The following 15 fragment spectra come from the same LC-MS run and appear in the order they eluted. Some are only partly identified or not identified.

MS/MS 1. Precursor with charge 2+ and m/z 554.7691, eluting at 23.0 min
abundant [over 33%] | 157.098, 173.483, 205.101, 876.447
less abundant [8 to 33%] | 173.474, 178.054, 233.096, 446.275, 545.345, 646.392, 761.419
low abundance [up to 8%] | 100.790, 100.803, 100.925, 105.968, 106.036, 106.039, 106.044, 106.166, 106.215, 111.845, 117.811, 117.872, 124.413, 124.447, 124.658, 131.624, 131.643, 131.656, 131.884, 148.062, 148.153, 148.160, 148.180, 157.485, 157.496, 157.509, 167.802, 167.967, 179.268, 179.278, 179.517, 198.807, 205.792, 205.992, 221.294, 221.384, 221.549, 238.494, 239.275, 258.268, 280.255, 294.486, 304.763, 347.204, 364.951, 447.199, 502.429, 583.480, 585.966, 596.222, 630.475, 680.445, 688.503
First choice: TMDDTVVATR - firm, 99%
Calculated mass: 1107.5230 Da; Intensity explained: 37%; Protein: Transporter, putative (DVU_0766, Q72E13)
Marked peaks: 205.101 is a2; 233.096 is b2; 347.204 is y3; 446.275 is y4; 545.345 is y5; 646.392 is y6; 761.419 is y7; 876.447 is y8

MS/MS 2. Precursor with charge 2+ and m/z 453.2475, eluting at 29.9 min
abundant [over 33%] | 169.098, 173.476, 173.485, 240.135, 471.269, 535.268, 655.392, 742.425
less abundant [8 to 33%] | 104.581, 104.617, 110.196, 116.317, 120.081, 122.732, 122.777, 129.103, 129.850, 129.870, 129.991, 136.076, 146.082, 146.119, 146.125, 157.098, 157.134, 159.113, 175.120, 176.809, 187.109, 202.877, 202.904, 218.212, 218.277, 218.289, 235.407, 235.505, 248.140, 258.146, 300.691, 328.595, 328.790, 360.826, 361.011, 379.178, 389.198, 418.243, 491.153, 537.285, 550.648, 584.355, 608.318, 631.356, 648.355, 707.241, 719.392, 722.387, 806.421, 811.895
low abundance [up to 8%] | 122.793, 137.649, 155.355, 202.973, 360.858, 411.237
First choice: VSAIGVGM[+15.9949]R - firm, 99%
Calculated mass: 904.4800 Da; Intensity explained: 45%; Protein: Aspartokinase (DVU_1913, Q72AS8)
Marked peaks: 159.113 is a2; 169.098 is b2-H2O; 175.120 is y1; 187.109 is b2; 240.135 is b3-H2O; 258.146 is b3; 379.178 is y3; 471.269 is y5-CH4SO; 535.268 is y5; 584.355 is y6-CH4SO; 648.355 is y6; 655.392 is y7-CH4SO; 719.392 is y7; 742.425 is y8-CH4SO; 806.421 is y8

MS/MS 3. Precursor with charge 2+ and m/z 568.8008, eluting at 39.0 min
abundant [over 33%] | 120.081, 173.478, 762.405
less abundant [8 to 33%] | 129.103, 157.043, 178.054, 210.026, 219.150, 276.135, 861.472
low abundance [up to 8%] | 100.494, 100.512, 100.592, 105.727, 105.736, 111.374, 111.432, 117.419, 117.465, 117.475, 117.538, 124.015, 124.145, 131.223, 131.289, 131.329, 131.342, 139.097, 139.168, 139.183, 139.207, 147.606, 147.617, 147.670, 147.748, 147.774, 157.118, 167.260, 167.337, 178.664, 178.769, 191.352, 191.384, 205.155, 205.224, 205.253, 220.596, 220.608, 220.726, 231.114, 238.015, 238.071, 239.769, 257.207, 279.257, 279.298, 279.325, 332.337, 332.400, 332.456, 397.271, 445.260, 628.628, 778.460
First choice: GAFVGIDTTQK - tentative, 60% or anything else - tentative, 40%
Marked peaks: 120.081 is F immonium; 129.103 is y1-H2O; 276.135 is b3; 762.405 is y7; 861.472 is y8

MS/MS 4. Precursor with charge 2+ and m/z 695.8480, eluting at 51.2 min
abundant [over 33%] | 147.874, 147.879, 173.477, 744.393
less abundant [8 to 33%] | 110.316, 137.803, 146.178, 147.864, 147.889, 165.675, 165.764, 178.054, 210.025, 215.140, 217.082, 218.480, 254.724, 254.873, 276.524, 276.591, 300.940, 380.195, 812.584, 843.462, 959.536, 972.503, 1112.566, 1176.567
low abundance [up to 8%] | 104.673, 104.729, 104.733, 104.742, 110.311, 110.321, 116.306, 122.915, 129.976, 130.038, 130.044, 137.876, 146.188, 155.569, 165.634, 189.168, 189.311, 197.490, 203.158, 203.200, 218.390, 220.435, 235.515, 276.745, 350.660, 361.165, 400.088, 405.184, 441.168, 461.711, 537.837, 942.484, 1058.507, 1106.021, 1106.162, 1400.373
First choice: LTGM[+15.9949]EVPTELER - good, 90%
Calculated mass: 1389.6810 Da; Intensity explained: 20%; Protein: Type I secretion outer membrane protein, TolC family (DVU_1013, Q72DB6)
Marked peaks: 215.140 is b2; 744.393 is y6; 843.462 is y7; 972.503 is y8; 1112.566 is y10-CH4SO; 1176.567 is y10

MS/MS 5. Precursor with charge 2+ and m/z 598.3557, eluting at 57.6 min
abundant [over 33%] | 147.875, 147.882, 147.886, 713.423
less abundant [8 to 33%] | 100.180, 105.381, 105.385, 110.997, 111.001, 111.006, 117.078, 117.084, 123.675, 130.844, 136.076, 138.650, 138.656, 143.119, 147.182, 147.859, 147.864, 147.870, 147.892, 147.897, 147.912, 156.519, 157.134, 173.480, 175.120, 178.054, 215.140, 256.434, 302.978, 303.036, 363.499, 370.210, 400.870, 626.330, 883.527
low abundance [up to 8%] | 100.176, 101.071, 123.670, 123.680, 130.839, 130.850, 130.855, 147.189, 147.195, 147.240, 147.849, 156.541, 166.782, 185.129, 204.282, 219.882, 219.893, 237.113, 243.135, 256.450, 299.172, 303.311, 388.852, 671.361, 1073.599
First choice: LAQGIPLGAEVK - good, 90%
Calculated mass: 1194.6972 Da; Intensity explained: 16%; Protein: Recombination protein RecR (recR, Q725L3)
Marked peaks: 101.071 is Q immonium; 157.134 is a2; 185.129 is b2; 370.210 is b4; 713.423 is y7; 883.527 is y9

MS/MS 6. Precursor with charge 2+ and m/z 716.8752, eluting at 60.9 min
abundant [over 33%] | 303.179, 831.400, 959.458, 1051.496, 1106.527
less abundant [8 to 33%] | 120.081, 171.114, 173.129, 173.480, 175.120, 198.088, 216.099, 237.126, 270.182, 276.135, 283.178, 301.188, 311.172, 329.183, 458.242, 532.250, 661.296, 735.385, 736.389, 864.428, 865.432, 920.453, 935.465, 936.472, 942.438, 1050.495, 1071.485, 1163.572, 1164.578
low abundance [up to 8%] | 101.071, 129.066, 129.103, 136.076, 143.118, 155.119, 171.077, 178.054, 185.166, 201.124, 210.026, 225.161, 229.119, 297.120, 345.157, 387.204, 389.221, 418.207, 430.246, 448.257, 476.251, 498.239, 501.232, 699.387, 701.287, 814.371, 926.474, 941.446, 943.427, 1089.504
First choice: LGVIDAESMQTIR - good, 90%
Calculated mass: 1431.7392 Da; Intensity explained: 12%; Protein: Adenylosuccinate lyase (purB, Q727B3)
Marked peaks: 101.071 is Q immonium; 143.118 is a2; 171.114 is b2; 175.120 is y1; 270.182 is b3; 735.385 is y6; 864.428 is y7; 935.465 is y8; 1050.495 is y9; 1163.572 is y10

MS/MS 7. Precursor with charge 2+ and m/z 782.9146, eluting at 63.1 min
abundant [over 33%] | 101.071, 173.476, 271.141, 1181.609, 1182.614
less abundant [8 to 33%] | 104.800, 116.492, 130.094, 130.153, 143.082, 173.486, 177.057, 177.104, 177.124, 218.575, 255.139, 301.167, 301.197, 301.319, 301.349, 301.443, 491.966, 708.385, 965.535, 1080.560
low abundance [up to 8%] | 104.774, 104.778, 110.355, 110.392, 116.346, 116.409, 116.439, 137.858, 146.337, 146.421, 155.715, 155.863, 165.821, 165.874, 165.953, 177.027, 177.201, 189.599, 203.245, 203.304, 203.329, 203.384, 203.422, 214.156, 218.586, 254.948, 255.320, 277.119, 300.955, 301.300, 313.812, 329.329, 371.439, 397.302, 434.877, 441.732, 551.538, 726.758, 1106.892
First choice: AAQITDATFEASVLK - good, 90%
Calculated mass: 1563.8144 Da; Intensity explained: 28%; Protein: Thioredoxin (trx, Q72B01)
Marked peaks: 101.071 is Q immonium; 143.082 is b2; 271.141 is b3; 965.535 is y9; 1080.560 is y10; 1181.609 is y11; 1182.614 is y11 13C

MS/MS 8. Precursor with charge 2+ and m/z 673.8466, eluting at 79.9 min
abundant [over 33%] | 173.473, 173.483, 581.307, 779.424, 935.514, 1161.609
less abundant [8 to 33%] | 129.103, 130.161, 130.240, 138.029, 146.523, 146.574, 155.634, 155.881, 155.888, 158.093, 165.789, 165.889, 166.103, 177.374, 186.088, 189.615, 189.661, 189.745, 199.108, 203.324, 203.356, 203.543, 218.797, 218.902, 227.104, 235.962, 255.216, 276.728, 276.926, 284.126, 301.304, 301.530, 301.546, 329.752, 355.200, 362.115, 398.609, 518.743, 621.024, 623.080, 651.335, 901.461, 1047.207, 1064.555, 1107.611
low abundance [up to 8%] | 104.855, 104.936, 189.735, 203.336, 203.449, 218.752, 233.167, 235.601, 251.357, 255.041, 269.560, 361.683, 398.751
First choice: NAPEGVTFLGWR - good, 90%
Calculated mass: 1345.6779 Da; Intensity explained: 25%; Protein: Glycosyl transferase, group 1 family protein (DVU_0280, Q72FD4)
Marked peaks: 158.093 is a2; 186.088 is b2; 284.126 is int(PEG); 581.307 is y10²⁺; 779.424 is y6; 935.514 is y8; 1064.555 is y9; 1161.609 is y10

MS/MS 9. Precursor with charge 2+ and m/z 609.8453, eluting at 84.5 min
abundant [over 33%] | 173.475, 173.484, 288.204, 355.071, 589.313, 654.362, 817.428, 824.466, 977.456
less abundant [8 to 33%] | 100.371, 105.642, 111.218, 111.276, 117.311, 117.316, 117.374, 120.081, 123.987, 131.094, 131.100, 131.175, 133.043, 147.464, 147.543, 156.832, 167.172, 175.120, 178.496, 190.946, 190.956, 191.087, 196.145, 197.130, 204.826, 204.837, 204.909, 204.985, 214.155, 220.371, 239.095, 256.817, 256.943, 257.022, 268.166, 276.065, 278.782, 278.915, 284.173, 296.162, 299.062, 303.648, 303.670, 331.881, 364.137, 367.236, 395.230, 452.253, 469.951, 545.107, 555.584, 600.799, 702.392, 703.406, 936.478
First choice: [-17.0265]-QAIVGLGLEAHK - good, 90%
Calculated mass: 1217.6768 Da; Intensity explained: 17%; Protein: Pyruvate ferredoxin oxidoreductase, beta subunit (porB, Q72BR4)
Marked peaks: 268.166 is a3; 284.173 is y2; 296.162 is b3; 367.236 is a4; 395.230 is b4; 452.253 is b5; 654.362 is y6; 824.466 is y8
Further peaks fit a co-eluting peptide: QLC[+57.0215]DIWDLR, 2+, precursor 609.80. Ions: 175.120 is y1; 288.204 is y2; 589.313 is y4; 702.392 is y5; 817.428 is y6; 977.456 is y7

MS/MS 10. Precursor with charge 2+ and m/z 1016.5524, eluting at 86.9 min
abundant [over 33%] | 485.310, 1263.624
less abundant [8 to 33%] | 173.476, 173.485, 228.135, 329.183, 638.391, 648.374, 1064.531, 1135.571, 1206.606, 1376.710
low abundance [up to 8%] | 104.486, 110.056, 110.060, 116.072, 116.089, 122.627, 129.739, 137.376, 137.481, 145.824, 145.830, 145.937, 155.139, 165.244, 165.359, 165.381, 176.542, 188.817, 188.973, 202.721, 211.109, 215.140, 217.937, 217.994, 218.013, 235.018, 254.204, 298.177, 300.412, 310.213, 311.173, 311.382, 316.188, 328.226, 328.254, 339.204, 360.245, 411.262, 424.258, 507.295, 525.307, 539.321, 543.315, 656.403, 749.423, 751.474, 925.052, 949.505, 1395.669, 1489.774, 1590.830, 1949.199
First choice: VQTLTLLGAADAETYPLQK - firm, 99%
Calculated mass: 2031.0888 Da; Intensity explained: 65%; Protein: Asparagine--tRNA ligase (asnS, Q72G53)
Marked peaks: 211.109 is b2-NH3; 215.140 is int(TL); 228.135 is b2; 298.177 is int(TLT-H2O); 310.213 is int(LTL-H2O); 311.173 is b3-H2O; 316.188 is int(TLT); 328.226 is int(LTL); 329.183 is b3; 339.204 is int(PLQ); 424.258 is b4-H2O; 485.310 is y4; 525.307 is b5-H2O; 543.315 is b5; 638.391 is b6-H2O; 648.374 is y5; 656.403 is b6; 749.423 is y6; 751.474 is b7-H2O; 949.505 is y8; 1064.531 is y9; 1135.571 is y10; 1206.606 is y11; 1263.624 is y12; 1376.710 is y13; 1590.830 is y15

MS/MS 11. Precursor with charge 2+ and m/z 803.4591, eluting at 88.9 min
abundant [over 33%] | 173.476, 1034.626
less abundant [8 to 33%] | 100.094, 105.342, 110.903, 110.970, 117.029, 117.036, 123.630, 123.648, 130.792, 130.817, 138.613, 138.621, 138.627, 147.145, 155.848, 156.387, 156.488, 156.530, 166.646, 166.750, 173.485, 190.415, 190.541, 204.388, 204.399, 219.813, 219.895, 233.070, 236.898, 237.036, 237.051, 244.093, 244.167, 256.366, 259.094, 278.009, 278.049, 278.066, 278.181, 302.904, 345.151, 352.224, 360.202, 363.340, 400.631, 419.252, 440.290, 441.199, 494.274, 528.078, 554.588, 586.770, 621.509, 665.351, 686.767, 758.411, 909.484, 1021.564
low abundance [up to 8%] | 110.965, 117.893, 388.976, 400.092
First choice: EEVTLPELAALPVPK - good, 90%
Calculated mass: 1604.9025 Da; Intensity explained: 16%; Protein: Glutamine--fructose-6-phosphate aminotransferase [isomerizing] (glmS, Q726F2)
Marked peaks: 244.167 is y2; 259.094 is b2; 440.290 is y4; 441.199 is b4-H2O; 1034.626 is y10

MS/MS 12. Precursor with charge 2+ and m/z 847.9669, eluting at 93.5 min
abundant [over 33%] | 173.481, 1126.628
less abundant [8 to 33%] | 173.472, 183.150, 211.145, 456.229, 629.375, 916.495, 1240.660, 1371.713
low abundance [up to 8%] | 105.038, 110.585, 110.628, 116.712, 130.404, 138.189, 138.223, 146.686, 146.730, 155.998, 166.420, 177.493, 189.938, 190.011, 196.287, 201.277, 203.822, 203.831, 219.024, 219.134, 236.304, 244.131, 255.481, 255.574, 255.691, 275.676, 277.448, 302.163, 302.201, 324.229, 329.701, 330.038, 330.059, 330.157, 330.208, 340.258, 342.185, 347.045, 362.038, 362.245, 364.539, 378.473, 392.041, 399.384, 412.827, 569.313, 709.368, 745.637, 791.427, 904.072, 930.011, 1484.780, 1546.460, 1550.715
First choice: IPIMNPLTADQNVLR - firm, 99%
Calculated mass: 1693.9185 Da; Intensity explained: 37%; Protein: Phenylalanine--tRNA ligase beta subunit (pheT, Q728S0)
Marked peaks: 183.150 is a2; 211.145 is b2; 324.229 is b3; 342.185 is int(PIM); 456.229 is int(PIMN); 569.313 is b5; 629.375 is y5; 791.427 is y14²⁺; 916.495 is y8; 1126.628 is y10; 1240.660 is y11; 1371.713 is y12; 1484.780 is y13

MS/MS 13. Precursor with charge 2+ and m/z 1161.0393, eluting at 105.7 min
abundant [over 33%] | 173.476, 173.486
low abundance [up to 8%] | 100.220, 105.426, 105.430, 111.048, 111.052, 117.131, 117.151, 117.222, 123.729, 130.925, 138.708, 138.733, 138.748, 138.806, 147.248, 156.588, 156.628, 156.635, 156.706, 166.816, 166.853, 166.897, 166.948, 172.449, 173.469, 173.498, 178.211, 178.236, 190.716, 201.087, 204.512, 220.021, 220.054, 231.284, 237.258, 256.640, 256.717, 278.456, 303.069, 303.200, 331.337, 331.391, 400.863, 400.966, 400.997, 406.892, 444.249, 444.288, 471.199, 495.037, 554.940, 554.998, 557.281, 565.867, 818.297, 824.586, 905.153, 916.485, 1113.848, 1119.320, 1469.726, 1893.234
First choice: ESNWFTSPEAQQLVDDIDAR - tentative, 60% or anything else - tentative, 40%
Marked peaks: 916.485 is y8; 1469.726 is y13

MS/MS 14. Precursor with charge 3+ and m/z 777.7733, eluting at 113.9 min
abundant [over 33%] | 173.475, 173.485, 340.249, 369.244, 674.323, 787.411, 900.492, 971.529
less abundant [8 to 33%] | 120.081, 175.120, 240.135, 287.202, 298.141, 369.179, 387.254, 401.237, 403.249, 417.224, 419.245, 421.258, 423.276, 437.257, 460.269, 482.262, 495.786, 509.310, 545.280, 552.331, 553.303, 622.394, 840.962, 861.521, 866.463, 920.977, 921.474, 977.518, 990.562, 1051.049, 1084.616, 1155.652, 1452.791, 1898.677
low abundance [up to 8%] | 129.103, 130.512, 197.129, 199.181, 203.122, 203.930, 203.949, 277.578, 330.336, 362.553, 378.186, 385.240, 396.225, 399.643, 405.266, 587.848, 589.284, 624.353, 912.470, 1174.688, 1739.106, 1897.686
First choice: ASVPVAGALLPEAALALLEQQNR - good, 90%
Calculated mass: 2330.2958 Da; Intensity explained: 38%; Protein: HTH merR-type domain-containing protein (DVU_3186, Q725K8)
Marked peaks: 175.120 is y1; 240.135 is b3-H2O; 298.141 is int(PEA); 369.179 is int(PEAA); 396.225 is int(PVAGA); 417.224 is y3; 482.262 is int(PEAAL); 509.310 is int(PVAGAL); 545.280 is y4; 553.303 is int(PEAALA); 674.323 is y5; 787.411 is y6; 861.521 is b10-H2O; 900.492 is y7; 971.529 is y8; 1084.616 is y9; 1155.652 is y10; 1452.791 is y13

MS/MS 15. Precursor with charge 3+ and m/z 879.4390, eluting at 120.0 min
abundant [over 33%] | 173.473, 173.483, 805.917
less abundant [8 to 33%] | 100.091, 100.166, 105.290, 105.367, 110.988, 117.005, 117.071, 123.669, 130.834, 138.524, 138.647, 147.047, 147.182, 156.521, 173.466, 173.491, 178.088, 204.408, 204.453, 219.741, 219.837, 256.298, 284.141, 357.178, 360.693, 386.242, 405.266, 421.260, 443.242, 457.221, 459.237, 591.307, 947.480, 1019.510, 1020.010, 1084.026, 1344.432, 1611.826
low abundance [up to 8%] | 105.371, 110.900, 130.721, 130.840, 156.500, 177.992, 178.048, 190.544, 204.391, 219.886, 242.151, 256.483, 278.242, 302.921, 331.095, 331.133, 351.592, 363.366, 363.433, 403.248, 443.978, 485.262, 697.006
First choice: LDQLESGPWPSFVSDIKQEAAYR - tentative, 60% or anything else - tentative, 40%
Marked peaks: 357.178 is b3; 805.917 is y14²⁺; 947.480 is y16²⁺; 1019.510 is y18²⁺; 1020.010 is y18²⁺ 13C; 1084.026 is y19²⁺

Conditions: Biological source: Nitratidesulfovibrio vulgaris str. Hildenborough. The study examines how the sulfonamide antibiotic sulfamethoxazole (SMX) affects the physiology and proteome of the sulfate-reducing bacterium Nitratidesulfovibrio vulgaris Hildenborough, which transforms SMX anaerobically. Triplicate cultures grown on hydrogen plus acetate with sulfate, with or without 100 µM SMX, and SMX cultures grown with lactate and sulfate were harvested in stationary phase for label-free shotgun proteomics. Experimental condition: strain: Hildenborough DSM 644; material: whole cell pellet; treatment: no sulfamethoxazole; dose: 0 µM; medium: hydrogen, acetate, sulfate; time: day 31, late stationary phase; extract: tryptic digest of crude extract. Digested with trypsin. How were the spectra acquired? On Orbitrap Fusion, using HCD.